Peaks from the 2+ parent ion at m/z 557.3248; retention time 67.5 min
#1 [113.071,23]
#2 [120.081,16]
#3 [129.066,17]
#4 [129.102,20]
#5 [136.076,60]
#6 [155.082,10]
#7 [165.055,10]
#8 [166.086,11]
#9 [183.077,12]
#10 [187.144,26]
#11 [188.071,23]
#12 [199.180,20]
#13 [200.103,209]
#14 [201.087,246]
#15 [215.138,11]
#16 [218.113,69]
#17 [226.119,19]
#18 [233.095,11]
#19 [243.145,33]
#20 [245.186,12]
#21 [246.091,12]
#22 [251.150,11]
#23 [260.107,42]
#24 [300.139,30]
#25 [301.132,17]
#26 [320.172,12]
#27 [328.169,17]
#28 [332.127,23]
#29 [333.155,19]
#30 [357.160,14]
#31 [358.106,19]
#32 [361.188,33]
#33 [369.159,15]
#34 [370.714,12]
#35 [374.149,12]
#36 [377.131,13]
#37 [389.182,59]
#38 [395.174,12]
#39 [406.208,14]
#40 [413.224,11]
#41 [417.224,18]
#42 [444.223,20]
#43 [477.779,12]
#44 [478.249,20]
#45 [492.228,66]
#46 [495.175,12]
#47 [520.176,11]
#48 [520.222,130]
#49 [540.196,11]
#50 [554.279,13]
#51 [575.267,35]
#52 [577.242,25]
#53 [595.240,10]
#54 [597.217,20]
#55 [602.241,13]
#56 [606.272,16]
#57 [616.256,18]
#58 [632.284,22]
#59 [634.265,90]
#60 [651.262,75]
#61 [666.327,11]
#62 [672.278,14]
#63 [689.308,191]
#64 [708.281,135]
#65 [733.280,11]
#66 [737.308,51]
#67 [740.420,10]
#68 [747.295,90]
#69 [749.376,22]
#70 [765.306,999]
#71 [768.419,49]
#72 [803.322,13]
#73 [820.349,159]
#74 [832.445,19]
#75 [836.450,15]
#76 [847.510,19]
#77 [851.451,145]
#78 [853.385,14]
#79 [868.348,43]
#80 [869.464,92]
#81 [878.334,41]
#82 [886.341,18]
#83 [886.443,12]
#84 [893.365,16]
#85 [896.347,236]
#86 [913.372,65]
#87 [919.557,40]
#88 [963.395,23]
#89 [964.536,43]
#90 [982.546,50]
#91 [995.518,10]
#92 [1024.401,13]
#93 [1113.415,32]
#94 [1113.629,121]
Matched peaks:
136.076  Imm-Y
245.186  y2
320.172  b2
328.169  b5^2
417.224  b3
554.279  b4
740.420  a6
768.419  b6
851.451  b7-18
869.464  b7
964.536  b8-18
982.546  b8
Assignment: YRPHTITLL [very likely]
Modified residues: none; Elemental formula: C52H84N14O13; Monoisotopic mass: 1112.6342 Da; Mass error: +0.7 ppm; Share of listed intensity explained: 11%; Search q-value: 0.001; Source protein: Phosphatidylserine synthase 1 (PTDSS1, P48651); Organism: Homo sapiens; Observed mass: 1112.635 Da

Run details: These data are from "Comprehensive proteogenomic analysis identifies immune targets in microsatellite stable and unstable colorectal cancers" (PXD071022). The specimen is from Homo sapiens. Experimental condition: material: primary tumor tissue (colon); clinical group: colorectal adenocarcinoma; extract: HLA class I peptides (W6/32 immunoprecipitation). Prep note: protease digestion skipped. The instrument was Orbitrap Ascend.